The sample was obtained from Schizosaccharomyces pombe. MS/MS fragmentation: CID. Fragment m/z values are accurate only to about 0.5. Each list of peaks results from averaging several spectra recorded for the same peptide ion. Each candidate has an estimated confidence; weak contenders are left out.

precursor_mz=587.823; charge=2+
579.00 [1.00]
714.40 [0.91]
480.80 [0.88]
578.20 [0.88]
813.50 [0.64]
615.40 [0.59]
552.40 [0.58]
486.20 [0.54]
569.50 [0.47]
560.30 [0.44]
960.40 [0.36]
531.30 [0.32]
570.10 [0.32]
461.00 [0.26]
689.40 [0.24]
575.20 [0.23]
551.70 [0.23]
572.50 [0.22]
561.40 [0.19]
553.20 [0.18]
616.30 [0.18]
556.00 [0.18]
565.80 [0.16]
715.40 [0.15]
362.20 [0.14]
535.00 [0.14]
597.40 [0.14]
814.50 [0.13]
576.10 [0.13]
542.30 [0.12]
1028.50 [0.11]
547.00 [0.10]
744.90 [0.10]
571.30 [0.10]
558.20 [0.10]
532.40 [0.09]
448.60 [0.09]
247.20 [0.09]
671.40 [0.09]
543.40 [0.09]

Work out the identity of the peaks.
486.20 -> y4, 615.40 -> y5, 714.40 -> y6, 813.50 -> y7, 960.40 -> y8, 480.80 -> y8^2, 531.30 -> y9^2, 362.20 -> b3, 560.30 -> b5, 689.40 -> b6, 1028.50 -> b9, 597.40 -> y5-H2O, 542.30 -> b5-H2O, 671.40 -> b6-H2O, 579.00 -> p-H2O^2, 561.40 -> b5 M+1, 616.30 -> y5 M+1, 715.40 -> y6 M+1, 814.50 -> y7 M+1

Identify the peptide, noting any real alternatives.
{"ITM(+15.99)VVEPLEK": "99%"}

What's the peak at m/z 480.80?
At m/z 480.80: y8^2, corresponding to the last 8 residues (MVVEPLEK), charge 2+.

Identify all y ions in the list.
y4, y5, y6, y7, y8 and y9.

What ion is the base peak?
The ion observed at m/z 579.00 is p-H2O^2. It represents the whole peptide after loss of water.

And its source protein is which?
Pre-mRNA-splicing factor cwf10 (cwf10, O94316), residues 699 to 708.